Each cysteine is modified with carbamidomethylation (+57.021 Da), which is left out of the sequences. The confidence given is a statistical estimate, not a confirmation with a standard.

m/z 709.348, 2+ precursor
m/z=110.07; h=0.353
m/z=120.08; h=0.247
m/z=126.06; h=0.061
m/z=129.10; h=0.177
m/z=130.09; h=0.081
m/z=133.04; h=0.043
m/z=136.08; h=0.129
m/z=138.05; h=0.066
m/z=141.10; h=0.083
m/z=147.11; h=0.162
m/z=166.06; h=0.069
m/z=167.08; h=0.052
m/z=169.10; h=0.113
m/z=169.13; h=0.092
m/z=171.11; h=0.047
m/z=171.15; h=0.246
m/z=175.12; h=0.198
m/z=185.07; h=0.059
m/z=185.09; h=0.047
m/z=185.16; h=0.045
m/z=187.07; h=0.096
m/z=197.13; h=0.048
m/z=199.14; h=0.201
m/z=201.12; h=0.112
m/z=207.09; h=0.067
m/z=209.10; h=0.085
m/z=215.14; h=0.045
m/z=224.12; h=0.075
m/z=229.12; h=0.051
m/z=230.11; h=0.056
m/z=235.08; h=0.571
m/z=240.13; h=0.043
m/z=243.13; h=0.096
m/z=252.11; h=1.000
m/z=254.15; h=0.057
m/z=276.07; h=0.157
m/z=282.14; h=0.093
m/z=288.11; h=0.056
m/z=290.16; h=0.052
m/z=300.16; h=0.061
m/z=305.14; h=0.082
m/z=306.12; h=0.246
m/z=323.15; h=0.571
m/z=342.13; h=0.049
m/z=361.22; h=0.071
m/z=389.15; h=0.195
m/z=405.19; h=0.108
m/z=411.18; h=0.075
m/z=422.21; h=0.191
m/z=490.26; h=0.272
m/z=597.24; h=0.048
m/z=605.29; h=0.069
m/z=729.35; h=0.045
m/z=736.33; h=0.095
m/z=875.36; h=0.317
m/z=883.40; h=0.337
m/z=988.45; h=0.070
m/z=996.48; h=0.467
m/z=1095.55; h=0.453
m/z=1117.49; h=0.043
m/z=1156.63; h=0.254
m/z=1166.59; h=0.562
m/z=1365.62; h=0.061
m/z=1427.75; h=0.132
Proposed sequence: NHAVIFMDEVSR
Confidence: almost certain
Molecular formula: C61H96N18O19S
Backbone bonds with an ion: 9 of 11
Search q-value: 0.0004
Precursor neutral mass: 1416.681 Da
Order not fixed by the main ion series: N1-H2, V10-S11
Identified fragments: [(175.12, "y1 +R"), (361.22, "y3 +VS"), (490.26, "y4 +E"), (605.29, "y5 +D"), (736.33, "y6 +M"), (883.40, "y7 +F"), (996.48, "y8 +I"), (1095.55, "y9 +V"), (1166.59, "y10 +A"), (252.11, "b2 +NH"), (323.15, "b3 +A"), (422.21, "b4 +V"), (235.08, "b2-NH3"), (305.14, "b3-H2O"), (306.12, "b3-NH3"), (405.19, "b4-NH3"), (224.12, "a2"), (171.11, "internal-AV"), (201.12, "internal-EV-CO"), (209.10, "internal-HA"), (229.12, "internal-EV"), (110.07, "immonium H"), (120.08, "immonium F")]

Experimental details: The study's record names Spodoptera frugiperda and Trichoplusia ni. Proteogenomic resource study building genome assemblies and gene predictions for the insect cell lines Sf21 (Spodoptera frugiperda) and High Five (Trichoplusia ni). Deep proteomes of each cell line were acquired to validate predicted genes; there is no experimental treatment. Sample details: strain: Sf21; material: cells; extract: tryptic peptides, high pH reversed-phase prefractionated; method: MaxQuant Andromeda peak list, HCD FTMS. Proteins were subjected to digestion with trypsin. Multiply charged fragments may be listed at their singly charged m/z, since the data were charge-deconvoluted.